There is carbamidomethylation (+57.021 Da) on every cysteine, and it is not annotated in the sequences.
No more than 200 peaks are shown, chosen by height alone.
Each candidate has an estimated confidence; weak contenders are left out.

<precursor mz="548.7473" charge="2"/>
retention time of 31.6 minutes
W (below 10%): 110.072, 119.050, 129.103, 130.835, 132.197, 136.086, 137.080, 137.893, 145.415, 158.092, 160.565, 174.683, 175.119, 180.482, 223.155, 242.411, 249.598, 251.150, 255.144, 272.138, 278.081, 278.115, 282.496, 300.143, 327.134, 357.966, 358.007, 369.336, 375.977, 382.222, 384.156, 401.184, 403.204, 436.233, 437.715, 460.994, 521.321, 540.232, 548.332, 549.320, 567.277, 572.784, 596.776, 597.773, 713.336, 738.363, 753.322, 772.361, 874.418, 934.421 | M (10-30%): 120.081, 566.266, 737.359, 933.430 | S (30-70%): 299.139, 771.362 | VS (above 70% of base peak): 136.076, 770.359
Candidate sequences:
* YYGFYNNR [very strong, 99%]
Molecular formula: C52H65N13O14; Error: +2.4 ppm; Intensity explained: 73%; Bond coverage: 6 of 7; Source protein: Leucine-zipper-like transcriptional regulator 1 (LZTR1, Q8N653); Residues: 748-755; Protein's organism: Homo sapiens; Precursor neutral mass: 1095.480 Da
Fragment annotation: F immonium (120.081); Y immonium (136.076); Y immonium M+1 (137.080); y1-NH3+ (158.092); y1+ (175.119); y2-NH3+ (272.138); int YN (278.115); a2+ (299.139); a2+ M+1 (300.143); b2+ (327.134); b3+ (384.156); y3+ (403.204); precursor-NH3++ (540.232); y4+ (566.266); y5+ (713.336); y6+ (770.359); y6+ M+1 (771.362); y6+ M+2 (772.361); y7+ (933.430)

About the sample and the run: The analysed material came from Homo sapiens. Method used for fragmentation: HCD.